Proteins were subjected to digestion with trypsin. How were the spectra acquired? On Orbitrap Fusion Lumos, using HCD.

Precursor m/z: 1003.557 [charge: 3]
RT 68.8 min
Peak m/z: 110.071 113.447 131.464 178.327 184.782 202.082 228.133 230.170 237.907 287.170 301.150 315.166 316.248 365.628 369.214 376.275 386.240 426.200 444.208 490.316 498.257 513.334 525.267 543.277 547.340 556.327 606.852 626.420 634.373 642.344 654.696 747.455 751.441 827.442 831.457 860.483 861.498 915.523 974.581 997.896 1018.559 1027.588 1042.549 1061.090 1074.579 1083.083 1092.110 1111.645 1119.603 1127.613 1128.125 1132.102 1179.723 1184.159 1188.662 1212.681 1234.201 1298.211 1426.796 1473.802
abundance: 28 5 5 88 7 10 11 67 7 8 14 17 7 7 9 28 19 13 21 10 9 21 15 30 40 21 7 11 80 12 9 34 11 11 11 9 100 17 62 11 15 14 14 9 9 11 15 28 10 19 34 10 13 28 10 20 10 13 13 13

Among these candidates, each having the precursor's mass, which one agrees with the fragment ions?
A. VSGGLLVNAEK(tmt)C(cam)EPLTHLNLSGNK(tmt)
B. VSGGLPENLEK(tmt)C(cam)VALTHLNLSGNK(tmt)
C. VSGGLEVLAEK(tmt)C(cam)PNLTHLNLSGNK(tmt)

Final answer: C, VSGGLEVLAEK(tmt)C(cam)PNLTHLNLSGNK(tmt).

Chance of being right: 99%
Annotation: 110.071 (imm H), 202.082 (int SGG), 228.133 (int NL), 230.170 (intact tag), 301.150 (b4+), 315.166 (int NLS), 376.275 (y1+), 490.316 (y2+), 525.267 (b6-H2O+), 543.277 (b6+), 547.340 (y3+), 556.327 (y8++), 606.852 (y9++), 634.373 (y4+), 642.344 (b7+), 747.455 (y5+), 861.498 (y6+), 974.581 (y7+), 997.896 (precursor-NH3+++), 1018.559 (y14-H2O++), 1027.588 (y14++), 1074.579 (b18++), 1083.083 (y15-H2O++), 1092.110 (y15++), 1111.645 (y8+), 1127.613 (y16++), 1184.159 (y17++), 1212.681 (y9+), 1298.211 (y19++)